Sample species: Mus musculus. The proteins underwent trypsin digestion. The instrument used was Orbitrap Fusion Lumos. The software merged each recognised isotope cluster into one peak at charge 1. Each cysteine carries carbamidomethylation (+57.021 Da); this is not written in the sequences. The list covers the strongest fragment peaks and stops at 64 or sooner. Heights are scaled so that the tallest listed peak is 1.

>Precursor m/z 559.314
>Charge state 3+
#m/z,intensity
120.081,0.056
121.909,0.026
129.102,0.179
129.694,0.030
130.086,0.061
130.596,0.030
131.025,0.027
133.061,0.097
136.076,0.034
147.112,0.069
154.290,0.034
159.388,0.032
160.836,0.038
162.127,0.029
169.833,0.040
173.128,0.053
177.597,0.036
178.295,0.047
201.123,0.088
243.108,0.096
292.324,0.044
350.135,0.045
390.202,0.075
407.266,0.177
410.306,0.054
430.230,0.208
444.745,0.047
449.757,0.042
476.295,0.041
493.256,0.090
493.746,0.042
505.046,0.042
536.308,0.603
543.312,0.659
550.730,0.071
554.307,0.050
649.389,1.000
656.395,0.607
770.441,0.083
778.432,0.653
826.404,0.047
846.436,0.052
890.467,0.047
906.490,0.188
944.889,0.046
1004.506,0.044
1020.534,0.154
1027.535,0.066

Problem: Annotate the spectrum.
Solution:
- y1 +K, 147.11
- y3 +FL, 407.27
- y4 +E, 536.31
- y5 +I, 649.39
- y6 +E, 778.43
- y7 +Q, 906.49
- y8 +N, 1020.53
- b4, 430.23
- b5 +L, 543.31
- b6 +L, 656.40
- b7 +N, 770.44
- b8²⁺ +Q, 449.76
- b9 +E, 1027.54
- y1-H2O, 129.10
- y1-NH3, 130.09
- y7-H2O²⁺, 444.75
- int NQ, 243.11
- int IEF, 390.20
- Imm-F, 120.08

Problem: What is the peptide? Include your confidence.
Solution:
#1 SKVDLLNQEIEFLK: 99%